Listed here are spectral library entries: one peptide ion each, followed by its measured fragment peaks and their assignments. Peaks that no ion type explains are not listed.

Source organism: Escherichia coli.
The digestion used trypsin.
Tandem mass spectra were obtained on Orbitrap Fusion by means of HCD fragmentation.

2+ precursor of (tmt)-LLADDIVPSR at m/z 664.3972
<peaks>
157.097(2) (internal-PS-CO)
158.092(3) (y1-NH3)
175.119(24) (y1)
185.092(4) (internal-PS)
185.128(2) (internal-LA)
201.123(3) (internal-DI-CO)
229.118(2) (internal-DI)
245.124(6) (y2-NH3)
262.151(2) (y2)
302.098(2) (internal-ADD)
341.193(2) (y3-H2O)
342.177(41) (y3-NH3)
344.145(2) (internal-DDI)
359.204(28) (y3)
415.182(5) (internal-LADD)
441.245(3) (y4-NH3)
458.272(8) (y4)
553.345(3) (y5-H2O)
571.356(72) (y5)
642.409(29) (b4)
655.391(12) (precursor-H2O 2+)
668.373(2) (y6-H2O)
686.383(40) (y6)
757.435(100) (b5)
801.410(8) (y7)
842.524(5) (a6)
870.519(42) (b6)
872.447(19) (y8)
941.593(3) (a7)
969.588(30) (b7)
985.530(35) (y9)
</peaks>
How sure: 0.99